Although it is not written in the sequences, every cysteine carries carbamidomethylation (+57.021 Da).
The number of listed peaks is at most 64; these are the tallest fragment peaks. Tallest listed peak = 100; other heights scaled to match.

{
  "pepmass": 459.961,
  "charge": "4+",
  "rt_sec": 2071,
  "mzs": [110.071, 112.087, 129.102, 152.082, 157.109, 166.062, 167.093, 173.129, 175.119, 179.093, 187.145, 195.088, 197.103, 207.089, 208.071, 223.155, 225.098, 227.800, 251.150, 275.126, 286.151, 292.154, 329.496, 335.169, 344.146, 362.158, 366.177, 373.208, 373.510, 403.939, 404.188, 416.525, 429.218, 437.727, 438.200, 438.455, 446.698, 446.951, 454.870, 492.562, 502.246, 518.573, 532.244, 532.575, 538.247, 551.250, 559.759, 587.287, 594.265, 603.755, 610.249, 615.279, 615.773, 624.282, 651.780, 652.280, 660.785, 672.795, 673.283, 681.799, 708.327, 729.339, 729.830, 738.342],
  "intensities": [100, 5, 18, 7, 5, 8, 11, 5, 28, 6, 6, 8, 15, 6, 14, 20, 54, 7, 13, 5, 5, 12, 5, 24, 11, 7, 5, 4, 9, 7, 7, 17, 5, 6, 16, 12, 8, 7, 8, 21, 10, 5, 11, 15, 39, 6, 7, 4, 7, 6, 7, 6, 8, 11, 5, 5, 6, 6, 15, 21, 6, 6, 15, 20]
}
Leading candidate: SHHLDEDEERERER - 99%
Formula: C72H113N27O30; Explained intensity: 75%; Bond coverage: 11 of 13; Taxon: Mus musculus; Neutral mass: 1835.815 Da; Residues whose order the peaks leave open: E11-E13
Peaks accounted for: y1 (175.119) | y4(3+) (197.103) | y5(2+) (373.208) | y6(2+) (437.727) | y6(3+) (292.154) | y7(2+) (502.246) | y7(3+) (335.169) | y8(2+) (559.759) | y8(3+) (373.510) | y9(2+) (624.282) | y9(3+) (416.525) | y10(2+) (681.799) | y10(3+) (454.870) | y11(2+) (738.342) | y11(3+) (492.562) | y12(3+) (538.247) | y12(4+) (403.939) | y13(4+) (438.200) | b2 (225.098) | b3 (362.158) | y1-18 (157.109) | y2-18 (286.151) | y6-17(2+) (429.218) | y8-17(2+) (551.250) | y9-18(2+) (615.279) | y9-17(2+) (615.773) | y10-18(2+) (672.795) | y10-17(2+) (673.283) | y11-18(2+) (729.339) | y11-17(2+) (729.830) | b2-18 (207.089) | b3-18 (344.146) | internal HL-28 (223.155) | internal HL (251.150) | internal HH (275.126) | internal HLD (366.177) | Imm-H (110.071) | Imm-R-17 (112.087) | y12(4+) M+1 (404.188)

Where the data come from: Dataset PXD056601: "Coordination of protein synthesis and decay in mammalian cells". Source species: Mus musculus. The proteins were cleaved with trypsin. Peptides were fragmented with HCD and the spectra were recorded on Orbitrap Exploris 480.